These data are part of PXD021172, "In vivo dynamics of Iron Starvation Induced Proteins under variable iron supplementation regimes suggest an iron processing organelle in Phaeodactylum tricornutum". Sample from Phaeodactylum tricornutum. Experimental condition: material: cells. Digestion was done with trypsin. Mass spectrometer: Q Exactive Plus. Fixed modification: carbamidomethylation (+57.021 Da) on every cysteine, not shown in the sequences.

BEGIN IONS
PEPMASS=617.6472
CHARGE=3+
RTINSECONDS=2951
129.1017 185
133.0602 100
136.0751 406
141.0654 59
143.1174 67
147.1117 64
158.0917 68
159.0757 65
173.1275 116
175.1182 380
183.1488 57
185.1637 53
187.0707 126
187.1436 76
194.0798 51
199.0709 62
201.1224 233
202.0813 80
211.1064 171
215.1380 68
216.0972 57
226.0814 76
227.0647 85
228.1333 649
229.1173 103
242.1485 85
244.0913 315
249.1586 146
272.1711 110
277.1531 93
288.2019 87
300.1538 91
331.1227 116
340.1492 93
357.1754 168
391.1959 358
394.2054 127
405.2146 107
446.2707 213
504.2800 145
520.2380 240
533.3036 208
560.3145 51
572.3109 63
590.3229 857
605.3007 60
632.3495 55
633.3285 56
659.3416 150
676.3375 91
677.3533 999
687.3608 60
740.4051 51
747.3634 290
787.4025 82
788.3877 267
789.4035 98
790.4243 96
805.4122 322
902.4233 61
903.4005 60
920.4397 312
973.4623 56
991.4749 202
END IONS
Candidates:
1. VQYLQDLADQSGSGTIR (confidence 99%)
Formula: C78H127N23O29
Theoretical neutral mass: 1849.9170 Da
Intensity explained: 83%
Bond coverage: 13 of 16
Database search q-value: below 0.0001
From protein: NAD-dependent epimerase/dehydratase domain-containing protein (PTTT1_LOCUS32753, A0A8J9S9Z5)
Location: 52-68
Species: Phaeodactylum tricornutum
Residues whose order the peaks leave open: V1-Q2, Q5-D6, G14-T15
Marked peaks:
677.3533  y7
590.3229  y6
228.1333  b2
136.0751  immonium Y
175.1182  y1
391.1959  b3
805.4122  y8
244.0913  int. QD
920.4397  y9
747.3634  b6
788.3877  y8-NH3
520.2380  int. YLQD
201.1224  int. DL-CO
446.2707  y4
533.3036  y5
991.4749  y10
211.1064  b2-NH3
357.1754  int. LQD
659.3416  y7-H2O
249.1586  int. YL-CO
504.2800  b4
394.2054  y8-H2O++
187.0707  int. AD
331.1227  int. DQS
405.2146  int. QYL
229.1173  int. DL
277.1531  int. YL
300.1538  int. DLA
288.2019  y2
242.1485  int. LQ
787.4025  y8-H2O
202.0813  int. GSG
187.1436  int. TI-CO
215.1380  int. TI
158.0917  y1-NH3
159.0757  int. GT
572.3109  y6-H2O
902.4233  y9-H2O
141.0654  int. GT-H2O
216.0972  int. QS
973.4623  y10-H2O